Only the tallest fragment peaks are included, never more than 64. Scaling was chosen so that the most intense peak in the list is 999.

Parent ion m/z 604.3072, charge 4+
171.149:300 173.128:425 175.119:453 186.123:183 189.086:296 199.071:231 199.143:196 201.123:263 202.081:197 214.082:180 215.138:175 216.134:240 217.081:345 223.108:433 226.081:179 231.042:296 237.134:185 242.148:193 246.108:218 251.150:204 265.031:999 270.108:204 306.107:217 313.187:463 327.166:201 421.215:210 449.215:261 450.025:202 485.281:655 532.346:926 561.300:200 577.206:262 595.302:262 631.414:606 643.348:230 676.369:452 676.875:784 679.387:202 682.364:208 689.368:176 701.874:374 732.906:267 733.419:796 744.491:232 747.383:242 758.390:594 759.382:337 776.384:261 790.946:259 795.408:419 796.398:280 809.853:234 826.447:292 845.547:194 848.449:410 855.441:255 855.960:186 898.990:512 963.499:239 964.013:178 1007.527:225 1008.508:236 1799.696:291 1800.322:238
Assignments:
532.346 → y5+
631.414 → y6+ +V
744.491 → y7+ +L
845.547 → y8+ +T
790.946 → y14++
898.990 → y16++ +SE
963.499 → y17++ +E
270.108 → b3-H2O+
Peptide: ASENSESEYSRSEITLVGISKK
Match confidence: 0.90
Chemical formula: C101H168N28O40; Calculated monoisotopic mass: 2413.1973 Da; Share of listed intensity explained: 15%; Organism: Homo sapiens; Precursor neutral mass: 2413.200 Da

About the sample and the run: Material from Homo sapiens was analysed. Sample conditions: strain: HEK293; material: cell lysate; extract: GFP-Trap affinity pull-down. Digestion enzyme: trypsin. The instrument in this experiment was Q Exactive HF-X; ions were fragmented by HCD.